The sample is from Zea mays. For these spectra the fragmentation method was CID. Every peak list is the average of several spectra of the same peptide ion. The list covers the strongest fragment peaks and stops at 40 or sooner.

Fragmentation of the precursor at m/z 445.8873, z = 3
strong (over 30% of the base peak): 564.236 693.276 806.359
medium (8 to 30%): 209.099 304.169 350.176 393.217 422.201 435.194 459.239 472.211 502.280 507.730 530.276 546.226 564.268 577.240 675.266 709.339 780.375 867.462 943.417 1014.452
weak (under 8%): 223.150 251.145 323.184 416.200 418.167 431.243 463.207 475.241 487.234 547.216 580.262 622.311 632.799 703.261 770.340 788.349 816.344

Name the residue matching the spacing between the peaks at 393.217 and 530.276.
Measured gap 137.059 versus residue mass 137.059: a match to histidine (H).

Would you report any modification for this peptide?
No modification to report.

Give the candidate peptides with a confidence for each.
* AHLAHLEEMER 0.99

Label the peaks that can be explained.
[(693.276, "y5"), (806.359, "y6"), (564.236, "y4"), (472.211, "y7^2"), (530.276, "b5"), (675.266, "y5-18"), (435.194, "y3"), (502.280, "a5"), (393.217, "b4"), (459.239, "int(HLAH)"), (943.417, "y7"), (1014.452, "y8"), (564.268, "y9^2"), (422.201, "y10^3"), (304.169, "b3-18"), (507.730, "y8^2"), (546.226, "y4-18"), (209.099, "b2"), (251.145, "int(HL)"), (632.799, "y10^2"), (223.150, "int(HL-28)"), (418.167, "y3-17"), (788.349, "y6-18"), (463.207, "y7-18^2")]